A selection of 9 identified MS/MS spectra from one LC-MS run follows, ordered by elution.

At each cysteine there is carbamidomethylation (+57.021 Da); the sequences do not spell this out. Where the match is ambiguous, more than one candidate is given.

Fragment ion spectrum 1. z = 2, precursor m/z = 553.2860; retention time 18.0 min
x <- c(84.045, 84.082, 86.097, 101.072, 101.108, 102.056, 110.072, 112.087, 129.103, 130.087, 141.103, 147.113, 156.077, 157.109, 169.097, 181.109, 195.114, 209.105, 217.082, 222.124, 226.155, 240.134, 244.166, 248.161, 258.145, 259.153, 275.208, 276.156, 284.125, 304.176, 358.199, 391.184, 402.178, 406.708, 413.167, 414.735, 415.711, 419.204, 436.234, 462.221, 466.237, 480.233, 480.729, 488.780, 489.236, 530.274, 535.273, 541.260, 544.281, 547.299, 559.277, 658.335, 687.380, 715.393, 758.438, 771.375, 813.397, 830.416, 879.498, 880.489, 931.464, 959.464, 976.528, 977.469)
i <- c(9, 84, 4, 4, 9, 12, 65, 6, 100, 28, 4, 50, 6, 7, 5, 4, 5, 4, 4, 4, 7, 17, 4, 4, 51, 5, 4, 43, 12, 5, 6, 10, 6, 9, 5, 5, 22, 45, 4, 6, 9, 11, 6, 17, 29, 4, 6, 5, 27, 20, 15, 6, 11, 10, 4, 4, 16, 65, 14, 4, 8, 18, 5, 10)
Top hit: RFDKPADEK
Confidence: confident
Annotation: 129.103 -> y1-H2O, 84.082 -> imm K-NH3, 830.416 -> b7, 258.145 -> y2-H2O, 147.113 -> y1, 419.204 -> b3, 276.156 -> y2, 130.087 -> y1-NH3, 544.281 -> parent-H2O²⁺, 415.711 -> b7²⁺, 547.299 -> b4, 959.464 -> b8, 813.397 -> b7-NH3, 559.277 -> y5, 102.056 -> imm E, 284.125 -> internal PAD, 480.233 -> b8²⁺, 715.393 -> b6, 391.184 -> y3, 101.108 -> imm K, 406.708 -> b7-H2O²⁺, 84.045 -> imm E-H2O, 931.464 -> a8, 226.155 -> internal KP, 462.221 -> y4, 112.087 -> imm R-NH3, 358.199 -> b6²⁺, 402.178 -> b3-NH3, 413.167 -> internal PADE, 541.260 -> y5-H2O, 304.176 -> b2, 169.097 -> internal PA, 530.274 -> b4-NH3, 141.103 -> internal PA-CO

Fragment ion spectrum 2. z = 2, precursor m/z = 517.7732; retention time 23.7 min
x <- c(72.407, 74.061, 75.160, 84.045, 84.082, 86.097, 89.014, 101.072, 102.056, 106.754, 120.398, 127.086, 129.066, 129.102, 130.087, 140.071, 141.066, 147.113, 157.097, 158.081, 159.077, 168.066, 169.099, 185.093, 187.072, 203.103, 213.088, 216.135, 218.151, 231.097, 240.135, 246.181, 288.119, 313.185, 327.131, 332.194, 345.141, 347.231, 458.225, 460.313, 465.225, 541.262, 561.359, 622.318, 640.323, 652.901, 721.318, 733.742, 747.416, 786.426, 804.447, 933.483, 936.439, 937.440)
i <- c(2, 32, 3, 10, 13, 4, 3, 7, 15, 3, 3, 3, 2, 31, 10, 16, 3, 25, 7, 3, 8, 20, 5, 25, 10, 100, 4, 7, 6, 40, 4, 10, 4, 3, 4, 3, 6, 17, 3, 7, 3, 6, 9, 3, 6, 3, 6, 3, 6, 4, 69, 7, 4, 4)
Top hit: TEGGETLTVK
Confidence: confident
Annotation: 203.103 -> a2, 804.447 -> y8, 231.097 -> b2, 74.061 -> a1, 129.102 -> y1-H2O, 147.113 -> y1, 347.231 -> y3, 102.056 -> imm E, 84.082 -> imm K-NH3, 130.087 -> y1-NH3, 84.045 -> imm E-H2O, 187.072 -> internal EG, 246.181 -> y2, 561.359 -> y5, 159.077 -> internal EG-CO, 933.483 -> y9, 460.313 -> y4, 345.141 -> b4, 86.097 -> imm L/I, 327.131 -> b4-H2O, 213.088 -> b2-H2O, 288.119 -> b3

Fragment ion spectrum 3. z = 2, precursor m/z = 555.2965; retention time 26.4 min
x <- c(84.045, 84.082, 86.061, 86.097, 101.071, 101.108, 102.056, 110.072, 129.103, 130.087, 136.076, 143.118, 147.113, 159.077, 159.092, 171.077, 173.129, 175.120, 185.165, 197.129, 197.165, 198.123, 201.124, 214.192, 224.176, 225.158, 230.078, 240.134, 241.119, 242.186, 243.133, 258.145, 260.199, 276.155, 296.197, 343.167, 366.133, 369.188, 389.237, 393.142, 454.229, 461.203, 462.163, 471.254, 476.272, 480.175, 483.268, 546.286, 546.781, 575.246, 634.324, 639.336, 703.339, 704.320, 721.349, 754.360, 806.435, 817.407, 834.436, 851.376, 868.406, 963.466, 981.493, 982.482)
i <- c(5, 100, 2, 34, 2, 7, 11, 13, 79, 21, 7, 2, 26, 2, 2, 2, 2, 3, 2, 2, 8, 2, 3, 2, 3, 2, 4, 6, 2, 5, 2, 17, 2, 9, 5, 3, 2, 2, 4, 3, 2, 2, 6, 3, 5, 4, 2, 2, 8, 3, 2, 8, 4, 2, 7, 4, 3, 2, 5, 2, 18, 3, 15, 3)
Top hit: KLNDYSIEK
Confidence: confident
Annotation: 84.082 -> imm K-NH3, 129.103 -> y1-H2O, 86.097 -> imm L/I, 147.113 -> y1, 130.087 -> y1-NH3, 868.406 -> y7, 258.145 -> y2-H2O, 981.493 -> y8, 102.056 -> imm E, 276.155 -> y2, 639.336 -> y5, 546.781 -> parent-NH3²⁺, 136.076 -> imm Y, 721.349 -> b6, 101.108 -> a1, 84.045 -> imm E-H2O, 476.272 -> y4, 834.436 -> b7, 242.186 -> b2, 389.237 -> y3, 480.175 -> internal NDYS, 230.078 -> internal ND, 754.360 -> y6, 703.339 -> b6-H2O, 471.254 -> b4, 201.124 -> internal SI, 224.176 -> b2-H2O, 393.142 -> internal NDY, 851.376 -> y7-NH3, 173.129 -> internal SI-CO, 225.158 -> b2-NH3, 214.192 -> a2, 634.324 -> b5, 454.229 -> b4-NH3, 546.286 -> parent-H2O²⁺, 704.320 -> b6-NH3, 243.133 -> internal IE, 817.407 -> b7-NH3

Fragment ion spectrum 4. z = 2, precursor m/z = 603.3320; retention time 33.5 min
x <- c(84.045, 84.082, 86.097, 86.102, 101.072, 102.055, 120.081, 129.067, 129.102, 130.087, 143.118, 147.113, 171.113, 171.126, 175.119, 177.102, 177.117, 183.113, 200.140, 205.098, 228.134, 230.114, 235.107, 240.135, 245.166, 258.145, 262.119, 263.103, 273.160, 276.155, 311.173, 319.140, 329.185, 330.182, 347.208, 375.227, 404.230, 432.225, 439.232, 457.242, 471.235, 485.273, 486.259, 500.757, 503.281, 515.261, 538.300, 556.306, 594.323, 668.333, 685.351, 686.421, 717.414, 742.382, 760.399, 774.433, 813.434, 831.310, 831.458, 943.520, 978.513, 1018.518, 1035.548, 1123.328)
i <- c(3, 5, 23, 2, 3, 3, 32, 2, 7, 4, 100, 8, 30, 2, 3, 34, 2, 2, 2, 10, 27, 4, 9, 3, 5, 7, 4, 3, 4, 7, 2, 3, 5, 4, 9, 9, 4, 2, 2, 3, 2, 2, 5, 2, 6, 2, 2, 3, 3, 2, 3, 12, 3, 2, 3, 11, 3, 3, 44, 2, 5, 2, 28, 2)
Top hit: GIGFGGLTQVEK
Confidence: confident
Annotation: 143.118 -> a2, 831.458 -> y8, 177.102 -> internal GF-CO, 120.081 -> imm F, 171.113 -> b2, 1035.548 -> y10, 228.134 -> b3, 86.097 -> imm L/I, 774.433 -> y7, 205.098 -> internal GF, 375.227 -> y3, 147.113 -> y1, 129.102 -> y1-H2O, 276.155 -> y2, 258.145 -> y2-H2O, 503.281 -> y4, 486.259 -> y4-NH3, 84.082 -> imm K-NH3, 404.230 -> a5, 230.114 -> internal TQ, 130.087 -> y1-NH3, 262.119 -> internal GFG, 594.323 -> parent-H2O²⁺, 102.055 -> imm E, 319.140 -> internal GFGG, 717.414 -> y6, 101.072 -> imm Q, 84.045 -> imm E-H2O, 485.273 -> y4-H2O, 471.235 -> b6-H2O, 200.140 -> a3, 432.225 -> b5, 1018.518 -> y10-NH3

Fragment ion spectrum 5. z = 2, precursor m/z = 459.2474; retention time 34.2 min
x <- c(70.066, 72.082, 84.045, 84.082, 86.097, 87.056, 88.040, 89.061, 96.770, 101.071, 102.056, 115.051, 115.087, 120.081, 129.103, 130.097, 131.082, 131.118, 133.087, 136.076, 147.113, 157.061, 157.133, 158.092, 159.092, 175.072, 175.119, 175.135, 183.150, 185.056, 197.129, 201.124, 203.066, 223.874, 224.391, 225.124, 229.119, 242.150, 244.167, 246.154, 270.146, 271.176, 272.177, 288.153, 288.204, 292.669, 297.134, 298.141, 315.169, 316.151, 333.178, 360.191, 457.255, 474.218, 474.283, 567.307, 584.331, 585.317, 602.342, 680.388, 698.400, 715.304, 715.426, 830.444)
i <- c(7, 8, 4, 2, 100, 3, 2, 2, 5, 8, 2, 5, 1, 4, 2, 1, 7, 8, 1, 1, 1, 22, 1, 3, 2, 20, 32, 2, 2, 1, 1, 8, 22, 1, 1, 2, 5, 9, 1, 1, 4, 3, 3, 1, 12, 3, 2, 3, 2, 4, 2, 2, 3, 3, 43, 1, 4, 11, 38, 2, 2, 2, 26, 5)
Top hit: SDLQWLR
Confidence: confident
Annotation: 86.097 -> imm L/I, 474.283 -> y3, 602.342 -> y4, 175.119 -> y1, 715.426 -> y5, 203.066 -> b2, 175.072 -> a2, 288.204 -> y2, 585.317 -> y4-NH3, 242.150 -> internal LQ, 101.071 -> imm Q, 201.124 -> internal DL-CO, 229.119 -> internal DL, 316.151 -> b3, 84.045 -> imm Q-NH3, 584.331 -> y4-H2O, 457.255 -> y3-NH3, 271.176 -> y2-NH3, 158.092 -> y1-NH3, 298.141 -> b3-H2O, 159.092 -> imm W, 698.400 -> y5-NH3, 88.040 -> imm D, 185.056 -> b2-H2O, 288.153 -> a3

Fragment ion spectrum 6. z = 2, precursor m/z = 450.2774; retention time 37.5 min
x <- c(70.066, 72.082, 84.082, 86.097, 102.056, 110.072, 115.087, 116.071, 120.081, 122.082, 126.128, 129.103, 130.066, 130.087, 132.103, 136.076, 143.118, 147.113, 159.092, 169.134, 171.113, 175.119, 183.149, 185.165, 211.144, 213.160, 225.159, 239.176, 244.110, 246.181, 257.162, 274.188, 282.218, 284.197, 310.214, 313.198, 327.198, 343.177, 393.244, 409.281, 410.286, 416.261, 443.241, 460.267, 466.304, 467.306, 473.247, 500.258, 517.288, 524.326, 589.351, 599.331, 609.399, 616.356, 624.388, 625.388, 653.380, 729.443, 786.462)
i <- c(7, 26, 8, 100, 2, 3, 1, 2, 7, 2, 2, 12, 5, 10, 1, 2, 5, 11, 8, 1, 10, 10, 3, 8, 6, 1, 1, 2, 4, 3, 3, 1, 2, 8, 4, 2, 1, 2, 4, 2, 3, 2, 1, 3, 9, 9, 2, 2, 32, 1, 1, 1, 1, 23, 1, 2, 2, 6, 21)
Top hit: LGLVGWVR
Confidence: confident
Annotation: 86.097 -> imm L/I, 517.288 -> y4, 72.082 -> imm V, 616.356 -> y5, 786.462 -> y7, 175.119 -> y1, 171.113 -> b2, 284.197 -> b3, 159.092 -> imm W, 185.165 -> internal LV-CO, 729.443 -> y6, 143.118 -> a2, 244.110 -> internal GW, 460.267 -> y3, 257.162 -> y2-NH3, 343.177 -> internal VGW, 500.258 -> y4-NH3, 274.188 -> y2, 213.160 -> internal LV, 599.331 -> y5-NH3, 443.241 -> y3-NH3

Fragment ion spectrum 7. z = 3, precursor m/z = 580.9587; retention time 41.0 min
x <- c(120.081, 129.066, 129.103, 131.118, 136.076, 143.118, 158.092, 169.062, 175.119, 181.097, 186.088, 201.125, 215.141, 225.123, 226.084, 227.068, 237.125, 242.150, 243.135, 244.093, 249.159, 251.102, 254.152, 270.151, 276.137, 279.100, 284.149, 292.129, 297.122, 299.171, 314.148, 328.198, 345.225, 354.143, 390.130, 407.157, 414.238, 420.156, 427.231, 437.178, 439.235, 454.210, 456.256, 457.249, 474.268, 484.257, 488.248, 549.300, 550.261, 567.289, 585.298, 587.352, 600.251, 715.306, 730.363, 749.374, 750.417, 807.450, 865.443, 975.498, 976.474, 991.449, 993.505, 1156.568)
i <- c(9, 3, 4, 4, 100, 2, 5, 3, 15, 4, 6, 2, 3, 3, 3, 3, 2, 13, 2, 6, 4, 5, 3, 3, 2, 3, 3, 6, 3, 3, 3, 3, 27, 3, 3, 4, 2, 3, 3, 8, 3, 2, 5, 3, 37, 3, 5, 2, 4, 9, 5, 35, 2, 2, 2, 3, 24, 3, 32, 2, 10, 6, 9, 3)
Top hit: IQGQGTYQDYLEGLR
Confidence: confident
Annotation: 136.076 -> imm Y, 474.268 -> y4, 587.352 -> y5, 865.443 -> y7, 345.225 -> y3, 750.417 -> y6, 175.119 -> y1, 242.150 -> b2, 976.474 -> y8-NH3, 993.505 -> y8, 567.289 -> b6-H2O, 186.088 -> internal QG, 292.129 -> internal YQ, 991.449 -> b9, 244.093 -> internal QD, 251.102 -> internal DY-CO, 585.298 -> b6, 158.092 -> y1-NH3, 456.256 -> y4-H2O, 488.248 -> y8-H2O²⁺, 407.157 -> internal YQD, 299.171 -> b3, 225.123 -> b2-NH3, 427.231 -> b4, 328.198 -> y3-NH3, 484.257 -> b5, 279.100 -> internal DY, 215.141 -> internal LE-CO, 314.148 -> internal QGQ, 1156.568 -> y9, 975.498 -> y8-H2O, 243.135 -> internal LE

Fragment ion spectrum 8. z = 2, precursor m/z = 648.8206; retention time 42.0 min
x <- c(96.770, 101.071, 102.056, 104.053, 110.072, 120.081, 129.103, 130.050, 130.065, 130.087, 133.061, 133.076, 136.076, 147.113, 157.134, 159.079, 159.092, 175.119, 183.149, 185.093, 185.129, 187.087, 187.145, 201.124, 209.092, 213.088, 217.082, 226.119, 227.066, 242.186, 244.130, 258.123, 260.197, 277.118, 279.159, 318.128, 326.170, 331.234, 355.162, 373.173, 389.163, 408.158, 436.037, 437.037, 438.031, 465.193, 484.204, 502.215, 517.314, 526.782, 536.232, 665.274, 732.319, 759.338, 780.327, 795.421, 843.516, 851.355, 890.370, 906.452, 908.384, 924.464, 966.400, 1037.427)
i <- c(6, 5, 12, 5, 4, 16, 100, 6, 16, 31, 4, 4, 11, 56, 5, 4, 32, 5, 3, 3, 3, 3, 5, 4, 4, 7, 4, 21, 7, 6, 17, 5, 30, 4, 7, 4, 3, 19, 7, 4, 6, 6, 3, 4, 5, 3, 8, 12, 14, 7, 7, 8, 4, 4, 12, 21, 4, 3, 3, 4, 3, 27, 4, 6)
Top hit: [+42.0106]-SDKEFMWALK
Confidence: confident
Annotation: 129.103 -> y1-H2O, 147.113 -> y1, 159.092 -> imm W, 130.087 -> y1-NH3, 260.197 -> y2, 924.464 -> y7, 795.421 -> y6, 331.234 -> y3, 244.130 -> internal DK, 120.081 -> imm F, 517.314 -> y4, 780.327 -> b6, 102.056 -> a1, 502.215 -> b4, 484.204 -> b4-H2O, 227.066 -> b2-H2O, 536.232 -> internal FMWA, 526.782 -> y8²⁺, 355.162 -> b3-H2O, 242.186 -> y2-H2O, 130.050 -> b1, 389.163 -> internal MWA, 408.158 -> internal EFM, 157.134 -> internal AL-CO, 104.053 -> imm M, 258.123 -> internal WA, 373.173 -> b3, 277.118 -> internal EF, 217.082 -> a2, 906.452 -> y7-H2O, 318.128 -> internal MW, 966.400 -> b7, 465.193 -> internal FMW, 185.129 -> internal AL

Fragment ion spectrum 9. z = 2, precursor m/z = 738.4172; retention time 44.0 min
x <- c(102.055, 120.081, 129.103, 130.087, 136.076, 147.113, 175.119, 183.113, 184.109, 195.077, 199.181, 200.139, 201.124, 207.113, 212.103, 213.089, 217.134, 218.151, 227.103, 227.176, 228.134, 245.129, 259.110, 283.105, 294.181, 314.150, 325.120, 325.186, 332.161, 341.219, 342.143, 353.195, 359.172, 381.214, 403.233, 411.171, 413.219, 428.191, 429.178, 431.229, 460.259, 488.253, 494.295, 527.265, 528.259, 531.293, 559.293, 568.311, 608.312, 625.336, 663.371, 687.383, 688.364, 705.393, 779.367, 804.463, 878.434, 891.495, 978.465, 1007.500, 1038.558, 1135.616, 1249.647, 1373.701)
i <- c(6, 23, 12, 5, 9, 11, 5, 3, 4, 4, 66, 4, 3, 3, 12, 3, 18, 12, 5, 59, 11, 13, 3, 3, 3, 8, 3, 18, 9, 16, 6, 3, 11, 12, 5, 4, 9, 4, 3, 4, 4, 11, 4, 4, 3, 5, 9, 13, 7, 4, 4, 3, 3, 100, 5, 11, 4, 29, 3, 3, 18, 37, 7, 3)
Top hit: LLNPFSVPNLYAK
Confidence: confident
Annotation: 705.393 -> y6, 199.181 -> a2, 227.176 -> b2, 1135.616 -> y10, 891.495 -> y8, 120.081 -> imm F, 325.186 -> internal LNP, 217.134 -> internal PF-CO, 1038.558 -> y9, 341.219 -> b3, 568.311 -> y10²⁺, 245.129 -> internal PF, 212.103 -> internal NP, 218.151 -> y2, 381.214 -> y3, 129.103 -> y1-H2O, 488.253 -> internal PNLY, 147.113 -> y1, 228.134 -> internal LN, 804.463 -> y7, 359.172 -> internal NPF, 332.161 -> internal PFS, 136.076 -> imm Y, 314.150 -> internal PFS-H2O, 130.087 -> y1-NH3, 200.139 -> y2-H2O, 494.295 -> y4, 184.109 -> internal NP-CO, 431.229 -> internal PFSV, 625.336 -> y11²⁺, 201.124 -> y2-NH3, 688.364 -> y6-NH3

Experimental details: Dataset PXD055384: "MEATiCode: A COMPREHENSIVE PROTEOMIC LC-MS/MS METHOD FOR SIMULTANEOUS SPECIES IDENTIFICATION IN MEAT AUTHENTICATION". The study develops a proteomic LC-MS/MS workflow and a database of species-specific peptides to identify beef, pork, chicken, lamb and other species in raw, processed and cooked meat products for fraud detection. Only one run, a meat mixture, is in this dataset. Recorded for this sample: extract: ammonium bicarbonate protein extract, tryptic digest. Digestion enzyme: trypsin. MS/MS on Q Exactive, fragmentation by HCD.